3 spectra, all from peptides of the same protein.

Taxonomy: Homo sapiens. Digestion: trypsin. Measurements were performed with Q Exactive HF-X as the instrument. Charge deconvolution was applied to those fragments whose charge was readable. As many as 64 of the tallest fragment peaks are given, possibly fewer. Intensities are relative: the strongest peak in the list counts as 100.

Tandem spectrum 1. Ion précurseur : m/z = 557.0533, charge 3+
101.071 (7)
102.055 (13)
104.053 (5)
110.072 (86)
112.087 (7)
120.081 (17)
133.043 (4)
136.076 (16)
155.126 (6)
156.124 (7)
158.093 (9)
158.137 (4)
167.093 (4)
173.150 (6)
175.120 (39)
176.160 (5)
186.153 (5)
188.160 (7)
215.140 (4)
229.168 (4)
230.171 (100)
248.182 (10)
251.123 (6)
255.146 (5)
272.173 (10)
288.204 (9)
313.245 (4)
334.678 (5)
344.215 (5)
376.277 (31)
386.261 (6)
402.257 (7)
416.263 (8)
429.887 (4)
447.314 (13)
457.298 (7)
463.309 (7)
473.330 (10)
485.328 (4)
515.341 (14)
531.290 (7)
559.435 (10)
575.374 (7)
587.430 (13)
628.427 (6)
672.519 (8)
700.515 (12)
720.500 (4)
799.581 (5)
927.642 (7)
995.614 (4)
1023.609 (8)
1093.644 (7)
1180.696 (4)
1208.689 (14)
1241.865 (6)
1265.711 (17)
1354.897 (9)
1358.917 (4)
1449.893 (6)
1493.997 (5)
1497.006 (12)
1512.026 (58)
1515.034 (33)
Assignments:
175.120  y1 +R
272.173  y2 +P
485.328  y6++
587.430  b1 +[TMT6plex]-K[TMT6plex]
700.515  b2 +I
799.581  b3 +V
927.642  b4 +Q
158.093  y1-NH3
255.146  y2-NH3
559.435  a1
672.519  a2
101.071  immonium Q
112.087  immonium R-NH3
230.171  whole tag
ID: [TMT6plex]-K[TMT6plex]IVQLK[TMT6plex]PR, probability 99%

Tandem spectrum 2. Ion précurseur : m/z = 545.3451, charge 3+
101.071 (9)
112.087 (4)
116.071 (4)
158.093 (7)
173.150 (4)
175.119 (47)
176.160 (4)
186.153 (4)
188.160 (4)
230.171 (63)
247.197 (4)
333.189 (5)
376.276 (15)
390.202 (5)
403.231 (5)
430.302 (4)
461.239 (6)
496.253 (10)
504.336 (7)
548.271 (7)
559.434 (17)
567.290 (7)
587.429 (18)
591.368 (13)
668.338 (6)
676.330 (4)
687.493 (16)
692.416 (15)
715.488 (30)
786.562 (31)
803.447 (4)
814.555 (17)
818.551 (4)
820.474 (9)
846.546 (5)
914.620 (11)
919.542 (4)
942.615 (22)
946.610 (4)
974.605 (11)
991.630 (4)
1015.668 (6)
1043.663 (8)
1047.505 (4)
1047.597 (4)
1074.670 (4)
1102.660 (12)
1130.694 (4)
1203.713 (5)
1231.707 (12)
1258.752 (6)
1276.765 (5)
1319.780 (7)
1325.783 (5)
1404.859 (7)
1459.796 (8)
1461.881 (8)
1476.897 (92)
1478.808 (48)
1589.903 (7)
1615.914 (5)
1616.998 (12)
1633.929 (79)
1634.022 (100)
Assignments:
376.276  y1 +K[TMT6plex]
504.336  y2 +Q
591.368  y3 +S
692.416  y4 +T
820.474  y5 +Q
919.542  y6 +V
1047.597  y7 +Q
587.429  b1 +[TMT6plex]-K[TMT6plex]
715.488  b2 +Q
814.555  b3 +V
942.615  b4 +Q
1043.663  b5 +T
1130.694  b6 +S
1258.752  b7 +Q
803.447  y5-NH3
559.434  a1
687.493  a2
786.562  a3
914.620  a4
1015.668  a5
1634.022  precursor
101.071  immonium Q
230.171  whole tag
ID: [TMT6plex]-K[TMT6plex]QVQTSQK[TMT6plex], probability 99%

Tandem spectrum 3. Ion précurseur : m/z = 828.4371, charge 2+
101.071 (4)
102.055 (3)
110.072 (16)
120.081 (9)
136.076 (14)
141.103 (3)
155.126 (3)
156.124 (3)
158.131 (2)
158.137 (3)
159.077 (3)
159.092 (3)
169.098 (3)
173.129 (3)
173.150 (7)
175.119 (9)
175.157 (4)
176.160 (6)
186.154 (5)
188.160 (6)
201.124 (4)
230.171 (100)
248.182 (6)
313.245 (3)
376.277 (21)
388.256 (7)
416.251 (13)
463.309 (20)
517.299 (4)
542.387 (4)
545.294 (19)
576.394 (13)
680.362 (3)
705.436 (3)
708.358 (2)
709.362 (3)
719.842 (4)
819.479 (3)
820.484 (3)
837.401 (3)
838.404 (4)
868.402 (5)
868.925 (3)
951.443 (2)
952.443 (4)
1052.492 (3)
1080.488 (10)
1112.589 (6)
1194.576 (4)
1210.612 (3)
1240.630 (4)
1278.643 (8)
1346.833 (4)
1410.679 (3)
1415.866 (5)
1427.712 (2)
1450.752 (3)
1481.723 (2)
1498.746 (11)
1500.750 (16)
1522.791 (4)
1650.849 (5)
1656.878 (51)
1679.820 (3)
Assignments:
376.277  y1 +K[TMT6plex]
463.309  y2 +S
576.394  y3 +L
705.436  y4 +E
819.479  y5 +N
1240.630  y8 +EYE
416.251  b1 +[TMT6plex]-W
545.294  b2 +E
708.358  b3 +Y
837.401  b4 +E
951.443  b5 +N
1080.488  b6 +E
388.256  a1
517.299  a2
680.362  a3
1052.492  a6
102.055  immonium E
136.076  immonium Y
159.092  immonium W
230.171  whole tag
ID: [TMT6plex]-WEYENELSK[TMT6plex], probability 99%

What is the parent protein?
Desmoplakin (DSP, P15924).